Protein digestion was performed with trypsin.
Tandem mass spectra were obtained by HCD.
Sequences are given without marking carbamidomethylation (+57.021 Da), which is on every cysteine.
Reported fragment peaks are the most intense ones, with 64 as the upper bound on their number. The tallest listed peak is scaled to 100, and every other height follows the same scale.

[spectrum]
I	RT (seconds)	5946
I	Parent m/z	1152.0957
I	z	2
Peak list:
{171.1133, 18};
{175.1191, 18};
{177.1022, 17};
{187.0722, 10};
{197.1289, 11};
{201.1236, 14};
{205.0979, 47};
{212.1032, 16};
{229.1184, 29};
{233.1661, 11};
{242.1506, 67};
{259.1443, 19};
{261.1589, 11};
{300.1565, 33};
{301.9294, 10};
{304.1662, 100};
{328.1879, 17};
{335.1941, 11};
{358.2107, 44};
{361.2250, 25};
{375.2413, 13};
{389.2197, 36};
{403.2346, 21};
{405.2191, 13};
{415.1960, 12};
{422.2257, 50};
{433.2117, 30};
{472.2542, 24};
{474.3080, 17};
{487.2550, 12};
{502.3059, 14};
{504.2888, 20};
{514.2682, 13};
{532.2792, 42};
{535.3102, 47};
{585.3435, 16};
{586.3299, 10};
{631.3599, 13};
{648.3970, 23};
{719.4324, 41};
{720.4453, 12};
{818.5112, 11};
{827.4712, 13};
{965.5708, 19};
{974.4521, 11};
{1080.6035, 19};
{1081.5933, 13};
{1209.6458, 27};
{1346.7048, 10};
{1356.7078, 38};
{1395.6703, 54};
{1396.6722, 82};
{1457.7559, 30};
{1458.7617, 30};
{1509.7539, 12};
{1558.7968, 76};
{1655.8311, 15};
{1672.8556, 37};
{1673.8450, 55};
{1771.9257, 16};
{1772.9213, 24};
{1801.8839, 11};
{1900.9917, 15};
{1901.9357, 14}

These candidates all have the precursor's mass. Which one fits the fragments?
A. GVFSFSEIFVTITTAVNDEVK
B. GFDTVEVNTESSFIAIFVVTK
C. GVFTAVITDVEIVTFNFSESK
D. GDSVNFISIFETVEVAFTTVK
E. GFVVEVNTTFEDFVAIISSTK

E; GFVVEVNTTFEDFVAIISSTK. The b and y ions that match come to 1 for A, 1 for B, 2 for C, 0 for D and 18 for E.

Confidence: 99%
Annotation: y3 +STK 335.19, y4 +S 422.23, y5 +I 535.31, y6 +I 648.40, y7 +A 719.43, y8 +V 818.51, y9 +F 965.57, y10 +D 1080.60, y11 +E 1209.65, y12 +F 1356.71, y13 +T 1457.76, y14 +T 1558.80, y15 +N 1672.86, y16 +V 1771.93, b2 +GF 205.10, b3 +V 304.17, b4 +V 403.23, b5 +E 532.28, y6-NH3 631.36, y15-NH3 1655.83, b5-H2O 514.27, a2 177.10, a4 375.24, int IS 201.12, int VE 229.12, int VVE 328.19, int DFVA 433.21, y13 isotope 1458.76, y15 isotope 1673.85, y16 isotope 1772.92
Further peaks fit a co-eluting peptide: GLAFIQDPDGYWIEILNPNK, charge 2, m/z 1152.09; its peaks: b2 171.11, b3 242.15, y2 261.16, y3 358.21, b4 389.22, y4 472.25, b5 502.31, y7 827.47, y15 1801.88